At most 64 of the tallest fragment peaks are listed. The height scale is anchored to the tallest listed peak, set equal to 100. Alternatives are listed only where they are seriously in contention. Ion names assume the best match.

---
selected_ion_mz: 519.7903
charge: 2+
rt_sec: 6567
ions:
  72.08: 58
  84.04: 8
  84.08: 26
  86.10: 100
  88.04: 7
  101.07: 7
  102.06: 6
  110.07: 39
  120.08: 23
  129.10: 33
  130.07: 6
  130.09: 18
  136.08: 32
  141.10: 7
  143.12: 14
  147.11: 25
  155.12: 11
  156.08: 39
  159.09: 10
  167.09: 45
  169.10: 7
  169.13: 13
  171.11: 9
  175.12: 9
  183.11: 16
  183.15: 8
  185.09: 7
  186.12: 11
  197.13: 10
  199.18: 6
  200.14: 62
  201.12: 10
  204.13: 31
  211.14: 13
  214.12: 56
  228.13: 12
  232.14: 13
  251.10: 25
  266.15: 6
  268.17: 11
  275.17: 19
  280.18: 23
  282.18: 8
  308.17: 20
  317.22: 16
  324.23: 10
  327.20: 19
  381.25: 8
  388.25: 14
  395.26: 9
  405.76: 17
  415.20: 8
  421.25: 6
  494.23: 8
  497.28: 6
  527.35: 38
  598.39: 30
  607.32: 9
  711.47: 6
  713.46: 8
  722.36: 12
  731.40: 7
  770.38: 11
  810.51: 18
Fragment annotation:
ion	m/z
y(1) +K	147.11
y(2) +G	204.13
y(3) +L	317.22
y(6) +LWD	731.40
b(2) +H(cam)L	308.17
b(3) +L	421.25
b(5) +WD	722.36
y(1)-H2O	129.10
y(1)-NH3	130.09
y(2)-H2O	186.12
a(1)	167.09
a(2)	280.18
internal LWD	415.20
immonium K-NH3	84.08
immonium L/I	86.10
immonium D	88.04
immonium H	110.07
immonium W	159.09
Rank 1: H(cam)LLWDLGK
Certainty: speculative, 30%
Other possibilities: (cam)-HLLWDLGK (speculative, 15%)

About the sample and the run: Sample origin: Mus musculus. The sample: genotype: wild type. Digested with trypsin. The mass spectrometer used was Q Exactive Plus, with HCD as the fragmentation method.